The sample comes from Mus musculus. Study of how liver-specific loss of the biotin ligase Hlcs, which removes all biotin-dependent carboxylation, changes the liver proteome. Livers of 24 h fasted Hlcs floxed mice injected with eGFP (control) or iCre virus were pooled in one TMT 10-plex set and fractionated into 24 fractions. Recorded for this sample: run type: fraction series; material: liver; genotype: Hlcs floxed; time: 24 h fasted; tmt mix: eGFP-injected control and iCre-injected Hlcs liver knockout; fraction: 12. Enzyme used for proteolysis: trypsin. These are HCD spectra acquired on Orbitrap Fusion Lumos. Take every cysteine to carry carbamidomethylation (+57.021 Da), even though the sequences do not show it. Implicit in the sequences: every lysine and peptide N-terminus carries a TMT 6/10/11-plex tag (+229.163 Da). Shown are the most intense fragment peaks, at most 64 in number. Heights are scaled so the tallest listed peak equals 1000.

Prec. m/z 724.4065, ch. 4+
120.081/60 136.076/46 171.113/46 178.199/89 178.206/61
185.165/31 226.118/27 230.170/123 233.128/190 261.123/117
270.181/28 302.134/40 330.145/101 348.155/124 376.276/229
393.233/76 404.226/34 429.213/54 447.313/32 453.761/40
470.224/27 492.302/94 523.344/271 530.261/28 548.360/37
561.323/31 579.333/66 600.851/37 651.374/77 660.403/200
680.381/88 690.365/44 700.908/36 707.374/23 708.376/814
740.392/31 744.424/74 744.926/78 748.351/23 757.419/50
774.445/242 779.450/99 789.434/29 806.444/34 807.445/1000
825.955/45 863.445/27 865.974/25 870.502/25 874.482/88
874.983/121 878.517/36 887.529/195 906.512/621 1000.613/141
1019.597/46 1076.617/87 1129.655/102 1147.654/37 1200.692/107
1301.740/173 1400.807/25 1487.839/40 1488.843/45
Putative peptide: YVSEVVIGAPYSVTAELLNHFK
Confidence: 99%
Competing matches: none close
Formula: C130[13C]8H214N28[15N]2O37
Calculated mass: 2893.5995 Da
Precursor error: -0.9 ppm
Share of listed intensity explained: 92%
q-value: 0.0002
Neutral mass: 2893.597 Da
Annotated peaks:
120.081	F immonium
136.076	Y immonium
171.113	internal IG
226.118	internal GAP
230.170	intact tag
233.128	internal PY-CO
261.123	internal PY
270.181	internal VIG
302.134	internal TAE
330.145	internal PYS-H2O
348.155	internal PYS
376.276	y1
393.233	b1
492.302	b2
523.344	y2
561.323	b3-H2O
579.333	b3
600.851	y8^2
651.374	y9^2
660.403	y3
680.381	a4
690.365	b4-H2O
700.908	y10^2
708.376	b4
744.424	y11^2
744.926	y11^2 M+1
757.419	y4-NH3
774.445	y4
779.450	a5
789.434	b5-H2O
807.445	b5
825.955	y12^2
865.974	y13-NH3^2
870.502	y5-NH3
874.482	y13^2
874.983	y13^2 M+1
878.517	a6
887.529	y5
906.512	b6
1000.613	y6
1019.597	b7
1076.617	b8
1129.655	y7
1147.654	b9
1200.692	y8
1301.740	y9
1400.807	y10
1487.839	y11
1488.843	y11 M+1